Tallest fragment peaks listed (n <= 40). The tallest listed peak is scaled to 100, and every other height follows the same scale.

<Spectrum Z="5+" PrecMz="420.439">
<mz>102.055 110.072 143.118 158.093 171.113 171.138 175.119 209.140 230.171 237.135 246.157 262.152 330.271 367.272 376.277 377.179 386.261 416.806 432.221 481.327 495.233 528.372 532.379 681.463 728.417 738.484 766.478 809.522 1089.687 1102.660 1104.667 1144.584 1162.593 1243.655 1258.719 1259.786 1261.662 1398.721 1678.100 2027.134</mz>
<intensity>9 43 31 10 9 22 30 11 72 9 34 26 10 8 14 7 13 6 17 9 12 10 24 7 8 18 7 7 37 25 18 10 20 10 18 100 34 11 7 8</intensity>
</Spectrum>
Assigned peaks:
mz,ion
175.12,y_1 +R
246.16,y_2 +A
432.22,y_4 +GE
1162.59,y_8
1261.66,y_9 +V
1398.72,y_10 +H
2027.13,y_14
158.09,y_1-NH3
1144.58,y_8-H2O
1243.66,y_9-H2O
528.37,int GIK[+229.1629]
102.06,immonium E
110.07,immonium H
230.17,intact tag
Peptide: AGIK[+229.1629]THVEK[+229.1629]EDGEAR (very strong)
Modifications: a TMT 6/10/11-plex tag on K4 and a TMT 6/10/11-plex tag on K9
Molecular formula: C84[13C]8H154N24[15N]2O29
Theoretical neutral mass: 2097.1584 Da
Intensity explained: 41%
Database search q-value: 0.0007
Source protein: SNW domain-containing protein 1 (SNW1, Q13573)
Residues: 336-350
Measured neutral mass: 2097.159 Da

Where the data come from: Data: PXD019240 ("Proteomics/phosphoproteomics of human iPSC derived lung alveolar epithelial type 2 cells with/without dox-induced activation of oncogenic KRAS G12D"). The specimen is from Homo sapiens. Experimental condition: strain: iPSC line with NKX2-1 GFP and SFTPC tdTomato reporters; material: iPSC-derived alveolar epithelial type 2 cells; genotype: doxycycline-inducible KRAS G12D in AAVS1; extract: whole proteome; tmt mix: doxycycline vs vehicle. Cleaved with trypsin. Recorded on Q Exactive HF-X. Charge deconvolution was applied to those fragments whose charge was readable.